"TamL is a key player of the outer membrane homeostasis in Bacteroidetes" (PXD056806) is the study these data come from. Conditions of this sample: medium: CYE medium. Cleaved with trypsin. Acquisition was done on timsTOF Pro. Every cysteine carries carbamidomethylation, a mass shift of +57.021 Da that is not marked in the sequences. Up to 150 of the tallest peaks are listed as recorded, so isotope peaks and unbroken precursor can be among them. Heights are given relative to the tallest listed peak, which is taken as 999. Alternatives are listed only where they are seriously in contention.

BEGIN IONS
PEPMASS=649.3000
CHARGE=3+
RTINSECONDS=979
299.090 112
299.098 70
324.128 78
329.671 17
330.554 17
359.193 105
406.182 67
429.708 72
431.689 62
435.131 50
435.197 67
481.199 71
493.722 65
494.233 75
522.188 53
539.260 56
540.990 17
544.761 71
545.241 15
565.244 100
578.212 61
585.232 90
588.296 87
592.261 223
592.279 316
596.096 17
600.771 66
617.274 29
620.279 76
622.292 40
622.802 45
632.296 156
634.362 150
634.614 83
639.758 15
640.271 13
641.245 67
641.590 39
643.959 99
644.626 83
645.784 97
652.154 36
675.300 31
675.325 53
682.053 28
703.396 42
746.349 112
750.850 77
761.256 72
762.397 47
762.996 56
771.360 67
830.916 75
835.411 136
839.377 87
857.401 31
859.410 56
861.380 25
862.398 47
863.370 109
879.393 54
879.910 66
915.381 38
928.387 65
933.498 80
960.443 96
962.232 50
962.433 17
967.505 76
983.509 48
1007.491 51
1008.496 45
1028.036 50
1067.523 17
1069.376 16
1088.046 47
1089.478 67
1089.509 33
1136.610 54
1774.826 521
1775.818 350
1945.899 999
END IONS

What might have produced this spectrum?
GNPHTVHNEVDAHFDEK (confidence 0.99)

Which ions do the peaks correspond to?
internal DAH = 324.128; b4 = 406.182; b9^2+ = 493.722; y9^2+ = 545.241; b6-18 = 588.296; b11-17^2+ = 592.261; b11^2+ = 600.771; y5 = 675.300; y6 = 746.349; y14^2+ = 839.377; b8 = 857.401; y7 = 861.380; y15-17^2+ = 879.393; y8 = 960.443; b10-18 = 1067.523; y9 = 1089.478; y15 = 1774.826; y15 iso1 = 1775.818

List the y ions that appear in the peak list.
y5, y6, y7, y8, y9, y14 and y15.